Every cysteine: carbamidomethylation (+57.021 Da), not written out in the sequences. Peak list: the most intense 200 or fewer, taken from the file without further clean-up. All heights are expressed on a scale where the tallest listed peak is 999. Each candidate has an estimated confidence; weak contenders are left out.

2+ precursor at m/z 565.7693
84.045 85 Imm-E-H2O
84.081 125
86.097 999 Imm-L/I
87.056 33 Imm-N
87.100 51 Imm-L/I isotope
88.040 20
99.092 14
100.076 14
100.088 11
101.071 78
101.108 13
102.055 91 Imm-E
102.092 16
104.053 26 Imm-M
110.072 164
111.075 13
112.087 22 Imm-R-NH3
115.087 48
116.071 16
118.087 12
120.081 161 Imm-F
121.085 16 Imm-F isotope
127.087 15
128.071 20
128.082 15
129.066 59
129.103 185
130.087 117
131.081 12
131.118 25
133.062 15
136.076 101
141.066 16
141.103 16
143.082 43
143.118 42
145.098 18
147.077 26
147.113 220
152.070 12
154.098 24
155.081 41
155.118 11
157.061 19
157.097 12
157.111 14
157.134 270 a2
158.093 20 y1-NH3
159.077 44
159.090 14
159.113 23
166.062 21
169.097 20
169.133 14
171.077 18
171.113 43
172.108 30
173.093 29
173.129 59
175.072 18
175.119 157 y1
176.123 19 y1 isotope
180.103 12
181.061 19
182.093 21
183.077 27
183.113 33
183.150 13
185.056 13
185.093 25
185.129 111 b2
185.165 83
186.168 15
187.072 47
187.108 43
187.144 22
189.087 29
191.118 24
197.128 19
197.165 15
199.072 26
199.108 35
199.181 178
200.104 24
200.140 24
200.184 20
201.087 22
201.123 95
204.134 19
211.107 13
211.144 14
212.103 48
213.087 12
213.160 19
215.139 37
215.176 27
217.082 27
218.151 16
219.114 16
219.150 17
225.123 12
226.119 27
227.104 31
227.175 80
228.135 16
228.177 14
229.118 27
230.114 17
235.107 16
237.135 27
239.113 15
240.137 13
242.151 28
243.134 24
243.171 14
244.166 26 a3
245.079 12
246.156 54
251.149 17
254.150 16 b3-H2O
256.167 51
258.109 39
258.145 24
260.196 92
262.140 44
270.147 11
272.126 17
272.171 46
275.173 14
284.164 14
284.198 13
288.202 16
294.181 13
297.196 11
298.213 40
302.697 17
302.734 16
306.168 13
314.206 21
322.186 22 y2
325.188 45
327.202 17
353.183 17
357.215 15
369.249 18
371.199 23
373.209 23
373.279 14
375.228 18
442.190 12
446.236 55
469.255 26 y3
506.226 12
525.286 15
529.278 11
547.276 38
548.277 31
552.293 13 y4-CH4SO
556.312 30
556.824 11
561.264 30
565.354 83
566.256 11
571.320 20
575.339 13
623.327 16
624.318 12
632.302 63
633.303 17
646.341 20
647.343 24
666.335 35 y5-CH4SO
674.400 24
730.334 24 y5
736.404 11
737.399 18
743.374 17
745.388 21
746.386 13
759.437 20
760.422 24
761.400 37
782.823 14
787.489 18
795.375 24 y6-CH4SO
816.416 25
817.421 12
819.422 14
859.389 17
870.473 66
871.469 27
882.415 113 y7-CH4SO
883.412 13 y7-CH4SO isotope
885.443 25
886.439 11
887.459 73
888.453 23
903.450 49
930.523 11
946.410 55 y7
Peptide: ALSENM[Oxidation]FFR - strong
Modified residues: oxidation on M6; Calculated monoisotopic mass: 1129.5226 Da; Precursor mass error: +1.3 ppm; Bond coverage: 5 of 8; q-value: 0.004; From protein: Protein DDI1 homolog 1 (ddi-1, Q17569); Location: 146-154; Taxon: Caenorhabditis elegans; Residues whose order the peaks leave open: A1-L2, S3-E4, N5-M6

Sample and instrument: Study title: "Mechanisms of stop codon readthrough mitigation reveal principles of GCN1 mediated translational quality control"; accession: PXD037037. Species in the dataset: Caenorhabditis elegans and Homo sapiens. Proteolytic enzyme: trypsin. Peptides were fragmented with HCD and the spectra were recorded on Q Exactive HF.